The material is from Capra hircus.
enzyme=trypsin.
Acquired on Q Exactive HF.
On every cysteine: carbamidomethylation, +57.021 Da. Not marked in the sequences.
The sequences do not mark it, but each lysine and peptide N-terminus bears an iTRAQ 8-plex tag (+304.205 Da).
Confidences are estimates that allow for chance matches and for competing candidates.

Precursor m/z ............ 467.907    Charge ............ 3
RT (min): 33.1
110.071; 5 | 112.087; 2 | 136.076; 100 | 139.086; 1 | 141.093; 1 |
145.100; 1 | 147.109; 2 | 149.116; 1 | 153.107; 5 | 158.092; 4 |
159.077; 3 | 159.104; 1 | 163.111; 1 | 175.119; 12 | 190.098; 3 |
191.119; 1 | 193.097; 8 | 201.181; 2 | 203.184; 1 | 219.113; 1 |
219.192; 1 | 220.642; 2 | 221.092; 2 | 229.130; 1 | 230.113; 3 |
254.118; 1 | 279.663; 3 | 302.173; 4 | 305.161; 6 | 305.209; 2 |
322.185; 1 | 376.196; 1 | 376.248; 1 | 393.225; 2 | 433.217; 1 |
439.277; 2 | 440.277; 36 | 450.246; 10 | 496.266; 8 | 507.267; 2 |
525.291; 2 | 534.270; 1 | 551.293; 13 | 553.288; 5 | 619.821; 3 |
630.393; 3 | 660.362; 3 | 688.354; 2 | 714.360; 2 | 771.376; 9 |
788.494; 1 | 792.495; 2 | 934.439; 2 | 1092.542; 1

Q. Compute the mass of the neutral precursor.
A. Subtract 1.00728 from the m/z and multiply the result by 3: 1400.699 Da.

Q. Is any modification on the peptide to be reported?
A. Nope.

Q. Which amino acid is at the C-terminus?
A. Arginine [R].

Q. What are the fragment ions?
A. 175.119 y1; 322.185 y2; 393.225 y3; 450.246 y4; 551.293 y5; 714.360 y6; 771.376 y7; 934.439 y8; 688.354 b3; 158.092 y1-NH3; 305.161 y2-NH3; 376.196 y3-NH3; 433.217 y4-NH3; 534.270 y5-NH3; 440.277 a1; 660.362 a3; 159.077 TG internal; 191.119 AF-CO internal; 193.097 YG-CO internal; 219.113 AF internal; 221.092 YG internal; 230.113 TGA internal; 112.087 imm(R-NH3); 136.076 imm(Y)

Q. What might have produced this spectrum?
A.
1. YYGYTGAFR (confident)

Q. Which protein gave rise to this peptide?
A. Lactotransferrin (LTF, Q29477), residues 542 to 550; it is shared, with other genes numbering 11.

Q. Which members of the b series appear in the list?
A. b3.

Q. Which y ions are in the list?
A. y1, y2, y3, y4, y5, y6, y7 and y8.